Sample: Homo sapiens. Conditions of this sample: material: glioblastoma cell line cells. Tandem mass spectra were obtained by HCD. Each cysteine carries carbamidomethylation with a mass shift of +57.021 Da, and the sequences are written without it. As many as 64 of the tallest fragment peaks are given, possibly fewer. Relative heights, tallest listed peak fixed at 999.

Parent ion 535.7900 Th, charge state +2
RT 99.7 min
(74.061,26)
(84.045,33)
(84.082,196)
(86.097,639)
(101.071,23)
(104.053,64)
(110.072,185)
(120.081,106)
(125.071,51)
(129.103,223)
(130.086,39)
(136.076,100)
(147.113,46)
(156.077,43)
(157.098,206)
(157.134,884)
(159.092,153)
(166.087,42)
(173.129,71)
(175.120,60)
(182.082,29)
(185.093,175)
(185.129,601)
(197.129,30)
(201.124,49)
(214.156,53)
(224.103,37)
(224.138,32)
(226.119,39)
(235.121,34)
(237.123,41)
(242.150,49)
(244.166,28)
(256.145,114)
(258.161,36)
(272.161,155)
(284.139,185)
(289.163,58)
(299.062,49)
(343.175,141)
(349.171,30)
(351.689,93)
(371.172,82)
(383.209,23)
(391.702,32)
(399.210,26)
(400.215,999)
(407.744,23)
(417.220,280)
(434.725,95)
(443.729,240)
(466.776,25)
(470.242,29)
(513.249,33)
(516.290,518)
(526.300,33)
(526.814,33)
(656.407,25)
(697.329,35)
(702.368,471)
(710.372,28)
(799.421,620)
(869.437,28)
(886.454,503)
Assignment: AISPWVQNR (very high)
Modifications: none; Formula: C48H75N15O13; Theoretical neutral mass: 1069.5669 Da; Mass error: -1.3 ppm; Backbone bonds with an ion: 7 of 8
What each peak is:
400.22: y6++
157.13: a2
86.10: L/I immonium
799.42: y6
185.13: b2
516.29: y4
886.45: y7
702.37: y5
417.22: y3
443.73: y7++
157.10: internal-SP-CO
284.14: internal-PW
185.09: internal-SP
272.16: b3
159.09: W immonium
343.18: y5-NH3++
256.15: internal-PW-CO
434.73: y7-H2O++
351.69: y5++
371.17: internal-SPW
173.13: internal-IS-CO
175.12: y1
289.16: y2
201.12: internal-IS
84.05: Q-NH3 immonium
391.70: y6-NH3++
470.24: internal-SPWV
244.17: a3
399.21: y3-H2O
383.21: internal-PWV
101.07: Q immonium